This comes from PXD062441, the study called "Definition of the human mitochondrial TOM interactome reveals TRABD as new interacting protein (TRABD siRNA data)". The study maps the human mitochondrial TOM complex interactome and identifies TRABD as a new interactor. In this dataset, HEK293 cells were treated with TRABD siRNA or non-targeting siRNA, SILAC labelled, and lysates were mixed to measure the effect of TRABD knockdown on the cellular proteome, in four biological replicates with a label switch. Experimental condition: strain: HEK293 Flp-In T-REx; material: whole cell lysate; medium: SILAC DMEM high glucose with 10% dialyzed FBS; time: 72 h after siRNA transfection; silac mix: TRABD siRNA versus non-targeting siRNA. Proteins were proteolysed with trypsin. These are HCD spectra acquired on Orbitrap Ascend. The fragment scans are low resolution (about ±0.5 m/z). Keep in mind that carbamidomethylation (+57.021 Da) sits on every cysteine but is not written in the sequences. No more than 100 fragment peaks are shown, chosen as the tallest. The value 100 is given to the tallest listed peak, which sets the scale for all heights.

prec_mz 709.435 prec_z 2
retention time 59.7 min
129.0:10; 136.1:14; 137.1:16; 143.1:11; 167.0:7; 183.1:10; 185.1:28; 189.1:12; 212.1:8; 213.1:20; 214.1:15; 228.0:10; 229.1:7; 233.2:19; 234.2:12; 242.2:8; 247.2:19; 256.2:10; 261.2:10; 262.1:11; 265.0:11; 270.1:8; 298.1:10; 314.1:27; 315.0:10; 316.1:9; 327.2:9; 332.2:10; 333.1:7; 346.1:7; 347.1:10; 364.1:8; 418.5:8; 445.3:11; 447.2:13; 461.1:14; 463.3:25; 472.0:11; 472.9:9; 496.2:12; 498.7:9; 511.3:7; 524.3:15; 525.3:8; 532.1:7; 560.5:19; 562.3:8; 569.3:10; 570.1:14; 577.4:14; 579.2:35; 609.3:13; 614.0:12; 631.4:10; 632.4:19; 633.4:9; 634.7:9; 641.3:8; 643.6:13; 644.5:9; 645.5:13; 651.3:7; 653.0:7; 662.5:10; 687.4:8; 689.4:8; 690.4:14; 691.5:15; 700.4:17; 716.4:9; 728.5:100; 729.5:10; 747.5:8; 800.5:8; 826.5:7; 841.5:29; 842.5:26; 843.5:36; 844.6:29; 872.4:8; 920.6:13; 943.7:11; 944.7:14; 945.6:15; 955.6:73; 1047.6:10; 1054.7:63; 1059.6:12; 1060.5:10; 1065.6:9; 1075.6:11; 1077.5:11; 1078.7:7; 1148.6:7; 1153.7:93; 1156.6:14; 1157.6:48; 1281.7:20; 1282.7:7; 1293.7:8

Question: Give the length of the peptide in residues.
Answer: It contains 12 residues.

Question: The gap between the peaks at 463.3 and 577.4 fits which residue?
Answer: The step is 114.1; asparagine (N) has residue mass 114.0 and matches it.

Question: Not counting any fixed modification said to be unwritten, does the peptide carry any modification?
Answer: Modified: yes (a heavy SILAC label on K1 and a heavy SILAC label on R12).

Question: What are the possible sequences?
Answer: K[Label:13C(6)15N(2)]QVVNIPSFIVR[Label:13C(6)15N(4)], secure

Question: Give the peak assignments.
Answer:
167.0 y1-H2O
185.1 y1
247.2 b2-H2O
445.3 b4-H2O
463.3 b4
511.3 b9 2+
560.5 b5-NH3
577.4 b5
631.4 y5
690.4 b6
700.4 parent-H2O 2+
728.5 y6
729.5 y6 isotope
841.5 y7
955.6 y8
1054.7 y9
1153.7 y10
1281.7 y11
1282.7 y11 isotope